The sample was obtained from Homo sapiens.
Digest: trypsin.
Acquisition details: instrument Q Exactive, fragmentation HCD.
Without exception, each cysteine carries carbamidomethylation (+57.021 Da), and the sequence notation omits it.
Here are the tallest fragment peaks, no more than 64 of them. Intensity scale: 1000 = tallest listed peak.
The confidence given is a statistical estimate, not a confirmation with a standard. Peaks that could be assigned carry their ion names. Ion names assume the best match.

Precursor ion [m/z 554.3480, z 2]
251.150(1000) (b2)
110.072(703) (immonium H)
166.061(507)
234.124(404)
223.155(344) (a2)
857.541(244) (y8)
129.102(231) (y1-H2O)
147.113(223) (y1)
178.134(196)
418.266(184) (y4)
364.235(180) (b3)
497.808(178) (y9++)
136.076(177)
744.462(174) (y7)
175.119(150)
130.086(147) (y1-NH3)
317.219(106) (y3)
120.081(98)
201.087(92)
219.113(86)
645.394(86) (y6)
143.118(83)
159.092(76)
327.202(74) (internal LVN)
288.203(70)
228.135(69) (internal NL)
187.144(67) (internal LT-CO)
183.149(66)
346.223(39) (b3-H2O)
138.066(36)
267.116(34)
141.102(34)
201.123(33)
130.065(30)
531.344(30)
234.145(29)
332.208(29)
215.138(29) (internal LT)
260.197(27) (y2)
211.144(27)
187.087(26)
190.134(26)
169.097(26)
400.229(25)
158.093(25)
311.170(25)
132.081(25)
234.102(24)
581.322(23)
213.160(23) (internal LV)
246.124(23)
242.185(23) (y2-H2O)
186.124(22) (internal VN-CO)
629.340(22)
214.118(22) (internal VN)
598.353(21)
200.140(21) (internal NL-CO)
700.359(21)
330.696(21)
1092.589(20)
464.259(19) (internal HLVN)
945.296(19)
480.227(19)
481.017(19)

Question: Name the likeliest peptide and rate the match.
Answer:
#1 IHLVNLTGLK (firm, 99%)

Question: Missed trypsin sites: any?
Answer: None were missed.

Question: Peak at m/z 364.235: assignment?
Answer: The identity of the m/z 364.235 peak is b3: the first 3 residues (IHL), charge 1+.

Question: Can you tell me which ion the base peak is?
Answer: Peak m/z 251.150 -> b2: the first 2 residues (IH), charge 1+.